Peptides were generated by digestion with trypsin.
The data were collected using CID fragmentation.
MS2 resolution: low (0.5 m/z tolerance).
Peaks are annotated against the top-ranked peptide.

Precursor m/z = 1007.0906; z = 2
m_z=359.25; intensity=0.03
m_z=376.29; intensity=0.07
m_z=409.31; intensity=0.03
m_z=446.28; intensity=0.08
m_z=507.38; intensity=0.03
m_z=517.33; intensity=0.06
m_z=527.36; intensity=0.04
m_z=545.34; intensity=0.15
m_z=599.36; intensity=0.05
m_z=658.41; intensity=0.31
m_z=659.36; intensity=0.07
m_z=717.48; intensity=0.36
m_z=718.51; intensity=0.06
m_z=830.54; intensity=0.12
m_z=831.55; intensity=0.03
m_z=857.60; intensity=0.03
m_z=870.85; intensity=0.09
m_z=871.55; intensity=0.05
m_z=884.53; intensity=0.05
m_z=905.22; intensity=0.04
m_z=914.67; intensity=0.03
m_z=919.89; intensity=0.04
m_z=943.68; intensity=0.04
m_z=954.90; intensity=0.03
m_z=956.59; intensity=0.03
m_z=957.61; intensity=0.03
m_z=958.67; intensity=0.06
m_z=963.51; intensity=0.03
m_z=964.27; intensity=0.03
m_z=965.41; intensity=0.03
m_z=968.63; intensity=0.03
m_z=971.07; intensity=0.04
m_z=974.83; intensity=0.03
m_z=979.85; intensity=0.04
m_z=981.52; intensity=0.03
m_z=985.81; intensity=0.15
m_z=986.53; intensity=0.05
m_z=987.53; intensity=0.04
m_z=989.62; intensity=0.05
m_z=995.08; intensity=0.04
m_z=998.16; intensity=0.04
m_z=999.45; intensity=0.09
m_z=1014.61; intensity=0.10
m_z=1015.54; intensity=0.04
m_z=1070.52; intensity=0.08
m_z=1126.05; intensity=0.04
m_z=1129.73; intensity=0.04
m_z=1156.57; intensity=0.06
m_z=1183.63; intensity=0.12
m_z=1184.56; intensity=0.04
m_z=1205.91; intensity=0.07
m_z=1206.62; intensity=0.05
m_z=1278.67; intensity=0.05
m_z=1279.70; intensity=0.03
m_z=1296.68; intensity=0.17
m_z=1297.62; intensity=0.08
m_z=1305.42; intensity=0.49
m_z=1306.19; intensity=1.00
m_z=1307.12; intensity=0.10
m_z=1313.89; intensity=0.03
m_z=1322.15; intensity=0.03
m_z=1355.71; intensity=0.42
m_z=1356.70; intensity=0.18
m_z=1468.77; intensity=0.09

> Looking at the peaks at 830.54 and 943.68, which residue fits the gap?
Spacing 113.14 -> leucine or isoleucine (L/I), residue mass 113.08.

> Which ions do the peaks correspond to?
y(1) 376.29
b(2) 446.28
y(2) 507.38
a(3) 517.33
b(3)-H2O 527.36
b(3) 545.34
b(4) 658.41
b(4) iso1 659.36
y(4) 717.48
y(4) iso1 718.51
y(5) 830.54
y(5) iso1 831.55
b(6) 884.53
y(6) 943.68
b(7)-H2O 981.52
precursor-H2O 2+ 998.16
b(7) 999.45
y(7) 1014.61
y(7) iso1 1015.54
b(8) 1070.52
y(8) 1129.73
b(9) 1183.63
b(9) iso1 1184.56
b(10)-H2O 1278.67
b(10)-H2O iso1 1279.70
b(10) 1296.68
b(10) iso1 1297.62
y(10) 1355.71
y(10) iso1 1356.70
y(11) 1468.77

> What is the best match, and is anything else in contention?
[+229.1629]-ESVLPEDAILPLMK[+229.1629] 99%

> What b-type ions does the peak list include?
b2, b3, b4, b6, b7, b8, b9 and b10.

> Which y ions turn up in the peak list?
y1, y2, y4, y5, y6, y7, y8, y10 and y11.

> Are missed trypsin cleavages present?
No missed sites.

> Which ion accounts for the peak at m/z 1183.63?
The identity of the m/z 1183.63 peak is b(9): the first 9 residues (ESVLPEDAI), charge 1+.